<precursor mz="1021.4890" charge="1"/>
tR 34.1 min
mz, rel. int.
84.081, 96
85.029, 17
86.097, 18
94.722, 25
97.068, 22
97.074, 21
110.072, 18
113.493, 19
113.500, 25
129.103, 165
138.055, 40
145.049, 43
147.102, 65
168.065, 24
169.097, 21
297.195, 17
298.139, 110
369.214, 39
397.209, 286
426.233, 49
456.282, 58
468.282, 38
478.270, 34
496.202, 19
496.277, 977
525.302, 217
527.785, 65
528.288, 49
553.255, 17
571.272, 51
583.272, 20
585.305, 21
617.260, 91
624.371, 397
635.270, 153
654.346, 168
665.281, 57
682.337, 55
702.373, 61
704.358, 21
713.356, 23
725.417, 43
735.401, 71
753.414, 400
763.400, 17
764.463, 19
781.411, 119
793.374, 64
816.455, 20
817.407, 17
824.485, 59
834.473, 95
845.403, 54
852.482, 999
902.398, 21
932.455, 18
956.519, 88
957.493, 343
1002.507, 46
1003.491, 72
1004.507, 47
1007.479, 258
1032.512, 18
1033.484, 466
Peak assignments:
635.27,b5
845.40,b7
932.46,b8
369.21,y4-18
571.27,b5-64
617.26,b5-18
781.41,b7-64
817.41,a7
957.49,precursor-64
1003.49,precursor-18
84.08,imm K-17
86.10,imm L/I
Proposed peptide: KEM[Oxidation]ETPLSA, fairly confident
Formula: C42H72N10O17S | Theoretical neutral mass: 1020.4798 Da | Intensity explained: 15% | Bond coverage: 3 of 8 | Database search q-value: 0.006 | From protein: BAG family molecular chaperone regulator 1 (BAG1, Q99933) | Residues: 198-206 | Protein's organism: Homo sapiens | Order not shown by the fragments: K1-T5, P6-L7

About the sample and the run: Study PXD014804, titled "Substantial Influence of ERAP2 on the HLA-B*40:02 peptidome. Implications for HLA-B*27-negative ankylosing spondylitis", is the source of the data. Taxon: Homo sapiens. Recorded for this sample: strain: HMy2.C1R transfected with HLA-B*40:02; material: B lymphoblastoid cells; extract: HLA class I-bound peptides (W6/32 immunoaffinity, acid elution). Note that the peptides were measured with no protease digestion. The spectra come from Q Exactive, and fragmentation was by HCD.